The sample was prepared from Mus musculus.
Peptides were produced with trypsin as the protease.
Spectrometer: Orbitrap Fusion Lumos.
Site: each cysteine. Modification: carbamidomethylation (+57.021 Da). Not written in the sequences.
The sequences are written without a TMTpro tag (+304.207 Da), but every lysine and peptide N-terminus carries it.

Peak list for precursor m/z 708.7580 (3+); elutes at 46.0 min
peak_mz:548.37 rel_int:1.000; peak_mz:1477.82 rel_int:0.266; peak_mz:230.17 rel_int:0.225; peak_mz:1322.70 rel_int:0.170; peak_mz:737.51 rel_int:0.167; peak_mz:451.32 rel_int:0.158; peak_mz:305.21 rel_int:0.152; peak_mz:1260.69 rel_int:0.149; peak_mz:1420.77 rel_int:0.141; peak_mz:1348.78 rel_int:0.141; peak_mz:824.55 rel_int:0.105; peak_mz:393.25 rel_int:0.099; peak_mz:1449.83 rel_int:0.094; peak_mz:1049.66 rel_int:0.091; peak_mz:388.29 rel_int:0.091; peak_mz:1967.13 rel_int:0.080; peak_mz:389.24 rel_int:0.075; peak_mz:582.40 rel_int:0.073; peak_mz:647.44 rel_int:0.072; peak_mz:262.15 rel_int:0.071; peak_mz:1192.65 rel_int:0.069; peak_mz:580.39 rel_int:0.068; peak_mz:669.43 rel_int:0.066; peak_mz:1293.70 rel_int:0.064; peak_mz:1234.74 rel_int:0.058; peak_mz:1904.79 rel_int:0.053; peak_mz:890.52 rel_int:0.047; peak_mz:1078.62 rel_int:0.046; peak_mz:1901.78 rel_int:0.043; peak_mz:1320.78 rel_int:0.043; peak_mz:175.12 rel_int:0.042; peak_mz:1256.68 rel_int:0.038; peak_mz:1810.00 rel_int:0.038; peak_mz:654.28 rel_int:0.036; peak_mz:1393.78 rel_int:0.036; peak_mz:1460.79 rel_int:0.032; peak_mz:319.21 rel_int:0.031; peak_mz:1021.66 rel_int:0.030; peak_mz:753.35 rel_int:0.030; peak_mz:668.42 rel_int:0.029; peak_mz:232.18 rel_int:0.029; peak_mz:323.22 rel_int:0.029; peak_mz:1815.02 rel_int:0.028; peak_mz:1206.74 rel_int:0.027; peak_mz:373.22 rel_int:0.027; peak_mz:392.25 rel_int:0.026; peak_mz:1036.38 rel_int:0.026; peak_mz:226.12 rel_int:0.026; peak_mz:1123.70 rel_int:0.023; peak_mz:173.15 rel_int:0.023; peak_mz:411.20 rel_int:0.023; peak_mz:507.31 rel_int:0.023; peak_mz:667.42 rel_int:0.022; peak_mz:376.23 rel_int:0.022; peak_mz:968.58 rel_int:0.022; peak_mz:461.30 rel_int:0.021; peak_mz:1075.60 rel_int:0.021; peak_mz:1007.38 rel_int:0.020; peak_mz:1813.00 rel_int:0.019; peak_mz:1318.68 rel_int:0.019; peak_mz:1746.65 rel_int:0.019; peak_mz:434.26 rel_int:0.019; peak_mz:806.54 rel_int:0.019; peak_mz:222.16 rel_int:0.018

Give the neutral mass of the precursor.
2123.252 Da = 3 × (m/z − 1.00728).

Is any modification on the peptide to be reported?
No modifications to list.

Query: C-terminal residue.
K = lysine.

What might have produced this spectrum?
KSPQGQNEVPK
Match confidence: very strong
Other possibilities: none

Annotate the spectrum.
- y1, 451.32
- y2, 548.37
- y3, 647.44
- y5, 890.52
- y7, 1075.60
- b1, 737.51
- b2, 824.55
- b3 2+, 461.30
- b4, 1049.66
- b6, 1234.74
- b7, 1348.78
- b8, 1477.82
- b2-H2O, 806.54
- b8-NH3, 1460.79
- a4, 1021.66
- a6, 1206.74
- a7, 1320.78
- a8, 1449.83
- PQ internal, 226.12
- PQGQ internal, 411.20
- PQGQNE internal, 654.28
- whole tag, 305.21

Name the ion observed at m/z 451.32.
The peak at m/z 451.32 is assigned to y1, which represents the last residue (K), charge 1+.

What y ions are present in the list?
y1, y2, y3, y5 and y7.